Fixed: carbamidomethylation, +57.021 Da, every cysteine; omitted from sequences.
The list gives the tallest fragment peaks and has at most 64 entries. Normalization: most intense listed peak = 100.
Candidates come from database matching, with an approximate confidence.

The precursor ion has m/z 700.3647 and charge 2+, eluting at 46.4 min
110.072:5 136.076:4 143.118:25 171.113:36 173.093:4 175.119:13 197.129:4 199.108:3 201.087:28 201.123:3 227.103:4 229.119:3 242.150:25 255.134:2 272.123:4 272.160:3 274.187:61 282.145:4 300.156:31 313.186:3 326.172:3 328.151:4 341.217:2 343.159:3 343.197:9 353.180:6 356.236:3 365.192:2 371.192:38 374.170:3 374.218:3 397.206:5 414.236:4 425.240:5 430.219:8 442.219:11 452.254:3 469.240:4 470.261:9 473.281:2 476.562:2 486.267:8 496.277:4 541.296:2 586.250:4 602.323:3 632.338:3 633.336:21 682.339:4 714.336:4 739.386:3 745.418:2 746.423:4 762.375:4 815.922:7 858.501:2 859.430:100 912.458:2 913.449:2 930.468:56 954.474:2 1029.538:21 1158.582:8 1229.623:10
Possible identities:
1. AVAEVAPEFPDVR (prob. 99%)
PTMs: none; Molecular formula: C63H98N16O20; Calculated mass: 1398.7143 Da; Mass error: +0.4 ppm; Backbone bonds with an ion: 10 of 12; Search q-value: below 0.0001; Protein: Beta-Isopropylmalate dehydrogenase (leuB, Q0RDJ4); Position in protein: 189-201; Order not shown by the fragments: A1-V2, P10-D11
Fragment assignments:
143.12 a(2)
171.11 b(2)
173.09 int. AE-CO
175.12 y(1)
199.11 int. PE-CO
201.09 int. AE
201.12 int. EV-CO
227.10 int. PE
229.12 int. EV
242.15 b(3)
274.19 y(2)
282.15 int. VAE-H2O
300.16 int. VAE
343.20 a(4)
353.18 b(4)-H2O
371.19 b(4)
374.17 int. PEF
397.21 int. EVAP
430.22 y(7)++
452.25 b(5)-H2O
469.24 y(4)-NH3
470.26 b(5)
486.27 y(4)
541.30 b(6)
586.25 int. PEFPD
633.34 y(5)
762.38 y(6)
859.43 y(7)
912.46 y(8)-H2O
913.45 y(8)-NH3
930.47 y(8)
1029.54 y(9)
1158.58 y(10)
1229.62 y(11)

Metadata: Species of origin: Frankia alni ACN14a. Sample conditions: strain: ACN14a. Proteins were proteolysed with trypsin. Data were collected on Q Exactive.